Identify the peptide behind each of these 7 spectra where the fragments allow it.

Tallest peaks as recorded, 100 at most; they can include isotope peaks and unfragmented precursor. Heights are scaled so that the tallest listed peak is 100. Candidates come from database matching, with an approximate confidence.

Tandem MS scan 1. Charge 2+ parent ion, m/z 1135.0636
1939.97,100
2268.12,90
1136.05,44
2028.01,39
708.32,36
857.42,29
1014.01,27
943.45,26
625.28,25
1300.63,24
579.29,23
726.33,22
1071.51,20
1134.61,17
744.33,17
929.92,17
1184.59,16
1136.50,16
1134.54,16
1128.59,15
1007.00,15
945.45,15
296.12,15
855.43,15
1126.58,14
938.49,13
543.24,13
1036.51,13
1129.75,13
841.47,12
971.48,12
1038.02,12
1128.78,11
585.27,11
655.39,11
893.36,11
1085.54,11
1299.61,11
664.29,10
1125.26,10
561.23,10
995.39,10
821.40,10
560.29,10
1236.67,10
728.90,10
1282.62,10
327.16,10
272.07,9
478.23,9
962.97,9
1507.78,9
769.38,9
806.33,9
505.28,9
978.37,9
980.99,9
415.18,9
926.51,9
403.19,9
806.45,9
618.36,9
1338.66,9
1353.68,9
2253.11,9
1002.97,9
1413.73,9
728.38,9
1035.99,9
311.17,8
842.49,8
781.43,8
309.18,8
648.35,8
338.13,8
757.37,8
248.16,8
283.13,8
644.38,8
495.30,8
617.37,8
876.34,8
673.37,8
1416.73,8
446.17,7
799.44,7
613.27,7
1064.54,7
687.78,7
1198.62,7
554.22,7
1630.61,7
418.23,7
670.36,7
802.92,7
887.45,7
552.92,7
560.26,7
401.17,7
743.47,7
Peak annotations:
1939.97,y17
857.42,b8
1014.01,y18 2+
943.45,y8
625.28,b6-H2O
726.33,b7-H2O
1071.51,y9
744.33,b7
1184.59,y10
855.43,y15-H2O 2+
1085.54,b10
1299.61,y11
1507.78,y13-H2O
617.37,y5
1198.62,b11
401.17,internal SPDT
Top hit: EISPDTTLLDLQN(-nh3)NDISELR
Confidence: less likely
Other possibilities: EISPDTTLLDLQNN(-nh3)DISELR - less likely
Same sequence; the site is what is uncertain.

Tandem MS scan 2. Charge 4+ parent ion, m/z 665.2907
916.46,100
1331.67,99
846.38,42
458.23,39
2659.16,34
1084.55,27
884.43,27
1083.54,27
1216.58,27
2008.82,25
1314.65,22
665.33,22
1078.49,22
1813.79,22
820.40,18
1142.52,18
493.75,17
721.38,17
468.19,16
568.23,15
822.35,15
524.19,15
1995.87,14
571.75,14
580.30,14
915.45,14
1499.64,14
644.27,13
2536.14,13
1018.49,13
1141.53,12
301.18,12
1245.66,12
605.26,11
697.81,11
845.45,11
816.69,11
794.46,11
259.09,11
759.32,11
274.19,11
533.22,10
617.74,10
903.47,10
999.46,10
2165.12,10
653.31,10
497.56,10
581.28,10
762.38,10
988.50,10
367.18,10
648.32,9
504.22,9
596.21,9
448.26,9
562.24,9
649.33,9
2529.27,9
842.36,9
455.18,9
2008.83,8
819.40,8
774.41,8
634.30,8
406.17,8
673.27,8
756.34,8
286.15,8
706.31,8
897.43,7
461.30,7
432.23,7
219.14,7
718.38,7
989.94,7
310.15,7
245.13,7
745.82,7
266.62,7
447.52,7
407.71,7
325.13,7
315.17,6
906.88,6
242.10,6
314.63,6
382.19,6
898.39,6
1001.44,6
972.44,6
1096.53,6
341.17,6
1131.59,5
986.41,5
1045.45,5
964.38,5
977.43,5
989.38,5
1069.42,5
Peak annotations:
846.38,b8
884.43,y8
2008.82,b17
721.38,y7
1499.64,b13-H2O
1141.53,y10
301.18,y3
759.32,b13 2+
999.46,y17 2+
448.26,y4
266.62,b5 2+
906.88,y15 2+
Top hit: GHAEHEGKPYC(cam)NHPC(cam)YAAMFGPK
Confidence: highly likely
Mods: carbamidomethylation on C11 and carbamidomethylation on C15; Chemical formula: C116H164N34O33S3; Precursor mass error: -0.9 ppm; Bonds covered: 9 of 22; From protein: Cysteine-rich protein 1 (CRIP1, P50238)

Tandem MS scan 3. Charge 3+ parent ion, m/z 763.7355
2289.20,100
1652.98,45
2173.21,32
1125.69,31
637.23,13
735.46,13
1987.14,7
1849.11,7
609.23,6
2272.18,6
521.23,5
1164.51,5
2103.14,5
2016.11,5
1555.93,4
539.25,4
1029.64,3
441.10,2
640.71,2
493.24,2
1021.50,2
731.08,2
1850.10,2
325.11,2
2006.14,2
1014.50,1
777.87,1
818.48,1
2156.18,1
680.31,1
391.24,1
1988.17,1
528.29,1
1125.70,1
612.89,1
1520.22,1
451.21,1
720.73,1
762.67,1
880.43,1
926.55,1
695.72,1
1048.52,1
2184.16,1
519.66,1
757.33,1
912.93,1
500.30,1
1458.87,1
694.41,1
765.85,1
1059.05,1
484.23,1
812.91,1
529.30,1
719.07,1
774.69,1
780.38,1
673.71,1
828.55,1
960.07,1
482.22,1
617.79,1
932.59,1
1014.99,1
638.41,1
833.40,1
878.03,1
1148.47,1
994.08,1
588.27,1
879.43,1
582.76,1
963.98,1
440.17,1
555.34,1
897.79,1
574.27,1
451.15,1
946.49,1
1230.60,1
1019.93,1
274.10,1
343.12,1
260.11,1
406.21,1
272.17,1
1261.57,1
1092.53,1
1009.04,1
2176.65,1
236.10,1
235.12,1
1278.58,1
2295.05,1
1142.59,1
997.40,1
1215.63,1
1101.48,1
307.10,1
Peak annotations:
2289.20,prec
1652.98,y15
1125.69,y10
637.23,b6
735.46,y6
1849.11,y17
609.23,a6
1164.51,b11
2103.14,y19
2016.11,y18
1555.93,y14
539.25,b6-H3PO4
441.10,b4
731.08,prec-H3PO4 3+
777.87,b15 2+
818.48,y15-NH3 2+
2156.18,y20-H2O
391.24,internal PVPP
612.89,y11 2+
1458.87,y13
484.23,b10-H3PO4 2+
638.41,y5
582.76,b11 2+
274.10,b3
343.12,b4-H3PO4
272.17,y2
1261.57,b12
235.12,internal PH
Top hit: DASS(ph)PVPPPHVPPPVPPLRPR
Confidence: more likely than not
Other possibilities: DAS(ph)SPVPPPHVPPPVPPLRPR - less likely
Same sequence; the site is what is uncertain.
From protein: Sorbin and SH3 domain-containing protein 2 (SORBS2, O94875)

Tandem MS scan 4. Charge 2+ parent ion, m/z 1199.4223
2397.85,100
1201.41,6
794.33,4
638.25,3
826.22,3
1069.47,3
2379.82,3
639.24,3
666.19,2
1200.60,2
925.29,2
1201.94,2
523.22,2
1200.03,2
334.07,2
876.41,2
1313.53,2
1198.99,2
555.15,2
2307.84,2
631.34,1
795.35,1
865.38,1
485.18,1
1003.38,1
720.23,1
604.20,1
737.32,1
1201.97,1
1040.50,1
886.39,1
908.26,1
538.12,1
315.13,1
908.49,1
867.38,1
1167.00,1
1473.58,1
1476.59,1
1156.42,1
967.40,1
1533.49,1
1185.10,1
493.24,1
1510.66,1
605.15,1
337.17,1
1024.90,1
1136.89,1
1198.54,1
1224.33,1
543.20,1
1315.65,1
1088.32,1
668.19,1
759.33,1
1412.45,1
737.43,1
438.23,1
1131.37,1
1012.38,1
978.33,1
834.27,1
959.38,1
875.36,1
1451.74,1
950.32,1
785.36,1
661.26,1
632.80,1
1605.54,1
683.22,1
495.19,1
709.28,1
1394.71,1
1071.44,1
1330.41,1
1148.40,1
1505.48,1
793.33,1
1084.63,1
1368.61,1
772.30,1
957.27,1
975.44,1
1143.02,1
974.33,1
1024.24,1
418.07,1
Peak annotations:
2397.85,prec
794.33,y7
638.25,y5
826.22,b6
1069.47,y10
666.19,b5
925.29,b7
523.22,y4
1313.53,y12
865.38,y8
737.32,y6
908.26,b7-NH3
538.12,b4
1473.58,y13
1533.49,b12
959.38,y17 2+
1505.48,a12
Top hit: C(cys)EEGQC(cam)VC(cam)DEGFAGVDC(cam)SEK
Confidence: highly likely
Mods: cysteinylation on C1, carbamidomethylation on C6, carbamidomethylation on C8 and carbamidomethylation on C17; Chemical formula: C91H140N26O40S5; Precursor mass error: -1.0 ppm; Bonds covered: 12 of 19; From protein: Tenascin (TNC, P24821)

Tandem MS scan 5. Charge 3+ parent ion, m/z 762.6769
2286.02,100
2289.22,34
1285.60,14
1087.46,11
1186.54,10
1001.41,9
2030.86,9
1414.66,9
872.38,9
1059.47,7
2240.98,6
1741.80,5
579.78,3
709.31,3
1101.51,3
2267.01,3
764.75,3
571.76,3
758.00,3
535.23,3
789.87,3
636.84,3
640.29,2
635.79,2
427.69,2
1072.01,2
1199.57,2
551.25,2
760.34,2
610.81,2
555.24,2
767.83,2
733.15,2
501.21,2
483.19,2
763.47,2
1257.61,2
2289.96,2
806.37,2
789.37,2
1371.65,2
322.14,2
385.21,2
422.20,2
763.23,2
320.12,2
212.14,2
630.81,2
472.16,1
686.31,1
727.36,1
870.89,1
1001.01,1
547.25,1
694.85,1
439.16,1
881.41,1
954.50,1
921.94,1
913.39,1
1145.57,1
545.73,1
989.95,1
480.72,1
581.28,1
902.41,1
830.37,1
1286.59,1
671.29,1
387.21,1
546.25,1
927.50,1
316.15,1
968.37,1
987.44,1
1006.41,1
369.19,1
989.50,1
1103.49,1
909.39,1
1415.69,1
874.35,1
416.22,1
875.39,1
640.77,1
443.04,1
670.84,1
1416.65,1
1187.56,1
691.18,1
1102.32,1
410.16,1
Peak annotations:
2286.02,prec
1285.60,b11
1087.46,b9
1186.54,b10
1001.41,y7
2030.86,y16
1414.66,b12
872.38,y6
1059.47,a9
709.31,y5
535.23,b9-H2O 2+
427.69,b7-NH3 2+
1199.57,y9
767.83,y12-H2O 2+
501.21,y7 2+
1257.61,a11
789.37,b13 2+
385.21,b3
870.89,b14 2+
546.25,y4
316.15,internal SEV
369.19,y3-NH3
Top hit: (+26)-TKEEYGHSEVVEYYC(cam)NPR
Confidence: less likely

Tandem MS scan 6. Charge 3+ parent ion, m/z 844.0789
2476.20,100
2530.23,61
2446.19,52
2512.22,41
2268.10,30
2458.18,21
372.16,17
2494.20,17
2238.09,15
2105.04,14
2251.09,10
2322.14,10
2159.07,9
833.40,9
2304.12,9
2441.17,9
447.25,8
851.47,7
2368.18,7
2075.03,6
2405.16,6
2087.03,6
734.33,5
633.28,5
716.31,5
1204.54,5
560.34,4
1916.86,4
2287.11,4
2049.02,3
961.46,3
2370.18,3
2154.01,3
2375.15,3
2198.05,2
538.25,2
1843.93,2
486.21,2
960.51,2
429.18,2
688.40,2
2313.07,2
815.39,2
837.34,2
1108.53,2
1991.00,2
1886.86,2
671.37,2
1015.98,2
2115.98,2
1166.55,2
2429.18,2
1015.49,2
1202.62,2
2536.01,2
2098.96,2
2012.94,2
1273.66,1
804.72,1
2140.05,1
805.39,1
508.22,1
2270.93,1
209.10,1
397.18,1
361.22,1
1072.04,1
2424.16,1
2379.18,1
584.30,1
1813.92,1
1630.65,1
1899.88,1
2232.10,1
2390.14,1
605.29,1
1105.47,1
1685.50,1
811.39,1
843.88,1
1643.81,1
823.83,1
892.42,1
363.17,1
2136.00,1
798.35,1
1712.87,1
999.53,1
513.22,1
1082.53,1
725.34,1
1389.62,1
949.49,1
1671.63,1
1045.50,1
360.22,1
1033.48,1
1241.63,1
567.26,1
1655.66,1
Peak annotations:
2530.23,prec
372.16,b3
2322.14,y19
2159.07,y18
833.40,b8
2304.12,y19-H2O
2441.17,y20-H2O
447.25,y4
851.47,y7
734.33,b7
633.28,b6
716.31,b7-H2O
1204.54,b11
560.34,y5
961.46,b9
2154.01,b18-NH3
538.25,b10 2+
486.21,b5
429.18,b4
688.40,y6
815.39,b8-H2O
671.37,y6-NH3
209.10,b2
605.29,a6
363.17,internal GGFT
1389.62,b13
949.49,y15 2+
360.22,y3
1033.48,b17-H2O 2+
Top hit: AHYGGFTVQNEANK(hex)YQISVNK
Confidence: highly likely
Mods: a hexose on K14; Chemical formula: C111H168N30O38; Precursor mass error: +0.5 ppm; Bonds covered: 16 of 20; From protein: Fibrinogen beta chain (FGB, P02675)

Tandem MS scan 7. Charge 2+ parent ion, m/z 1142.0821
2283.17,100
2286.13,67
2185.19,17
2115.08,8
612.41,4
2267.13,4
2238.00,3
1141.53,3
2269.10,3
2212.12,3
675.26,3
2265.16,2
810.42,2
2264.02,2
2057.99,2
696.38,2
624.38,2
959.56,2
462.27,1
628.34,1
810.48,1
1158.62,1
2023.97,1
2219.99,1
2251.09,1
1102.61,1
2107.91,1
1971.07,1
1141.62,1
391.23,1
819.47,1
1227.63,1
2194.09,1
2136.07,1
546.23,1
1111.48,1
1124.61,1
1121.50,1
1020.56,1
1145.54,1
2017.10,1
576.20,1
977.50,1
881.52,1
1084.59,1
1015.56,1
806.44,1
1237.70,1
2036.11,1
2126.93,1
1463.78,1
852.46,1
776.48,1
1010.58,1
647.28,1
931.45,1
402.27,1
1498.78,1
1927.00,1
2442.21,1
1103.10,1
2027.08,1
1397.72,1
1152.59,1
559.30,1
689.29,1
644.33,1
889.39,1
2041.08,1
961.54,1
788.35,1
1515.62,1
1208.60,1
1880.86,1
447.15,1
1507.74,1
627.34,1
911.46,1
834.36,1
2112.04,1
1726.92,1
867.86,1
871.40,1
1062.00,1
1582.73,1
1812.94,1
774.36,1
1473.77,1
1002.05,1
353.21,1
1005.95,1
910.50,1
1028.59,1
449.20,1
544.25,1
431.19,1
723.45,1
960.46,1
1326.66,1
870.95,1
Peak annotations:
2283.17,prec
2115.08,y19
612.41,y6
2212.12,y20
810.42,b8
696.38,b7
959.56,y9
462.27,b5
2023.97,b19
2194.09,y20-H2O
1020.56,b10
2017.10,y19-H3PO4
402.27,y4
911.46,y16 2+
1473.77,y13
1028.59,y10-H3PO4
Top hit: APPPVAYNPIHS(ph)PSYPLAALK
Confidence: highly likely
Mods: phosphorylation on S12; Chemical formula: C105H160N25O30P; Precursor mass error: -0.2 ppm; Bonds covered: 10 of 20; From protein: Synaptopodin-2 (SYNPO2, Q9UMS6)

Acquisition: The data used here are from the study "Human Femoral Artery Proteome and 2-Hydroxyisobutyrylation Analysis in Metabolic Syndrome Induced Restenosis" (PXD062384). In terms of species, the sample is from Homo sapiens. The proteins had been digested by trypsin. These spectra were measured on timsTOF Pro. These are deconvoluted peaks, so an ion of higher charge, the precursor included, can appear at its 1+ m/z.